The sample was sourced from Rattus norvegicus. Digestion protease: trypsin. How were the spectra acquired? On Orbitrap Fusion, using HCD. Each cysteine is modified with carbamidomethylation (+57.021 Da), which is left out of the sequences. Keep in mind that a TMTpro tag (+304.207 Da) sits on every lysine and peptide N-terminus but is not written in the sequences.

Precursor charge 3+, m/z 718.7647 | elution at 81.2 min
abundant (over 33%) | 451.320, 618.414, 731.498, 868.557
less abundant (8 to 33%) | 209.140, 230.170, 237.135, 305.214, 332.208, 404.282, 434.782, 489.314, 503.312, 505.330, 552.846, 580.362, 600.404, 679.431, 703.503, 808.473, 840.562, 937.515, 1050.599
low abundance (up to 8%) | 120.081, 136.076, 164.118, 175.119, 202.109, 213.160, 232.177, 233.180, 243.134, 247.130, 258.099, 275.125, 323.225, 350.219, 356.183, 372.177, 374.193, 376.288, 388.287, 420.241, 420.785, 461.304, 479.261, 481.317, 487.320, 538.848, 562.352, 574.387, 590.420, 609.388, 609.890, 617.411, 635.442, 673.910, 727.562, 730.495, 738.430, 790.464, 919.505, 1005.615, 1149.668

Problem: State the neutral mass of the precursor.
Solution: Applying (m/z − 1.00728) × 3 yields 2153.272 Da.

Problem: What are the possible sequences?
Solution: VTLLHHVLEEVEK
Estimated probability: 99%

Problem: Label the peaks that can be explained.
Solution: internal HV-28 = 209.140 | internal VL = 213.160 | internal HV = 237.135 | internal LE = 243.134 | internal HH-28 = 247.130 | internal HH = 275.125 | cleaved tag = 305.214 | internal HVL = 350.219 | internal LEE = 372.177 | internal HHV = 374.193 | a1 = 376.288 | b1 = 404.282 | b5^2 = 434.782 | y1 = 451.320 | internal HVLE = 479.261 | b2-18 = 487.320 | b6^2 = 503.312 | b2 = 505.330 | b7^2 = 552.846 | y2-18 = 562.352 | y2 = 580.362 | a3 = 590.420 | b3-18 = 600.404 | b8^2 = 609.388 | b8^2 13C = 609.890 | b3 = 618.414 | b9^2 = 673.910 | y3 = 679.431 | a4 = 703.503 | b4 = 731.498 | b10^2 = 738.430 | y4-18 = 790.464 | y4 = 808.473 | a5 = 840.562 | b5 = 868.557 | y5-18 = 919.505 | y5 = 937.515 | b6 = 1005.615 | y6 = 1050.599 | y7 = 1149.668

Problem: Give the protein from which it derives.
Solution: Inverted formin 2 (Inf2, A0ABK0LVR6), residues 845 to 857.